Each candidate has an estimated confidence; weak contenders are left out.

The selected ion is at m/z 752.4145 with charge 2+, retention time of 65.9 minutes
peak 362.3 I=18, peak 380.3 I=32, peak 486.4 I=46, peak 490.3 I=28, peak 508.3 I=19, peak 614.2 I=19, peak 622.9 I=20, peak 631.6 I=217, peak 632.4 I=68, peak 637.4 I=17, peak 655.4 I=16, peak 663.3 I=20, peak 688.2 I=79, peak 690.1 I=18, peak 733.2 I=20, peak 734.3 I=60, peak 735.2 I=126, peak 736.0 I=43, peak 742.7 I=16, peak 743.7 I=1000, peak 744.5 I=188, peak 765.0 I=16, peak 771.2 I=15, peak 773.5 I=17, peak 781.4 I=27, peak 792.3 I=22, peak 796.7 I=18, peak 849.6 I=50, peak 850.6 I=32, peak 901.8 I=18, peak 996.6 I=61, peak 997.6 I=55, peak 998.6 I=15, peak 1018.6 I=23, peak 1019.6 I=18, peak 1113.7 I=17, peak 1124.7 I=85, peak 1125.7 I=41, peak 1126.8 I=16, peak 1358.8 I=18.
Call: ELHQFTFDLLIK (prob. 99%)
Chemical formula: C72H110N16O19 | Monoisotopic mass: 1502.8133 Da | Protein: Androgen receptor (AR, P10275) | Measured neutral mass: 1502.814 Da
Fragment assignments:
380.3  b3
486.4  y4
490.3  b4-H2O
508.3  b4
631.6  y10++
655.4  b5
688.2  y11++
743.7  prec-H2O++
849.6  y7
850.6  y7 isotope
996.6  y8
1018.6  b8
1019.6  b8 isotope
1124.7  y9
1125.7  y9 isotope

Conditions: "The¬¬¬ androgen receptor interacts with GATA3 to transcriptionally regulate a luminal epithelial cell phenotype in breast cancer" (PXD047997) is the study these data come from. Sample species: Homo sapiens. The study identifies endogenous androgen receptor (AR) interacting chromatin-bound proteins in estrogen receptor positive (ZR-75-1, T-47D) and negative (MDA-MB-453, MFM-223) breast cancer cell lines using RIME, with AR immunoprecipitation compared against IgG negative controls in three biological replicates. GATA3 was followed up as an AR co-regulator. Conditions of this sample: material: breast cancer cell line chromatin; extract: chromatin immunoprecipitation (RIME). The proteins had been digested by trypsin. Spectra were recorded on LTQ Orbitrap Velos using CID fragmentation. Expect fragment mass errors of up to 0.5 m/z.